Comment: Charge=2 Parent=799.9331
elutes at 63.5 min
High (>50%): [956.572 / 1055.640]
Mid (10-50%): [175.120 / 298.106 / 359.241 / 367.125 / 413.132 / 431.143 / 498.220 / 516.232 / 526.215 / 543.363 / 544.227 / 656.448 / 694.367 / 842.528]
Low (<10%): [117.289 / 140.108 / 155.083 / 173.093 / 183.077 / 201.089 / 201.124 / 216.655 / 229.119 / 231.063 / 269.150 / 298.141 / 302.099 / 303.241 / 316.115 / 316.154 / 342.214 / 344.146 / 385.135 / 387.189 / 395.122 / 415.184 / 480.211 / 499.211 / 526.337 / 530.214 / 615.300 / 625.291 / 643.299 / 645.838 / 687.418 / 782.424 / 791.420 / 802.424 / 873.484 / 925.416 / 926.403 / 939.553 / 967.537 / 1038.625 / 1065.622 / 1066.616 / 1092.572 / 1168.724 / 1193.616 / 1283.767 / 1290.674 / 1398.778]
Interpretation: EADDIVNWLK(prop)K(prop)R - 90%
Modifications: propionylation on K10 and propionylation on K11
Chemical formula: C72H115N19O22
Intensity explained: 75%
From protein: Protein disulfide-isomerase (P4HB, P07237)
Fragment annotation:
173.093 → a2
175.120 → y1
183.077 → b2-H2O
201.089 → b2
201.124 → internal-DI-CO
229.119 → internal-DI
231.063 → internal-DD
298.106 → b3-H2O
302.099 → internal-ADD
316.115 → b3
342.214 → y2-NH3
344.146 → internal-DDI
359.241 → y2
413.132 → b4-H2O
415.184 → internal-ADDI
431.143 → b4
516.232 → a5
526.215 → b5-H2O
526.337 → y3-NH3
543.363 → y3
544.227 → b5
615.300 → a6
625.291 → b6-H2O
643.299 → b6
656.448 → y4
791.420 → prec-NH3(2+)
842.528 → y5
925.416 → b8-H2O
939.553 → y6-NH3
956.572 → y6
1055.640 → y7
1168.724 → y8
1398.778 → y10

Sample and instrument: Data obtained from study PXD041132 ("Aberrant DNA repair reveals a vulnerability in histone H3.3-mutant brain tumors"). Derived from Homo sapiens. Sample conditions: strain: U2OS; material: cells (histone gel bands from total extract). Digestion enzyme: trypsin. How were the spectra acquired? On Q Exactive HF, using HCD.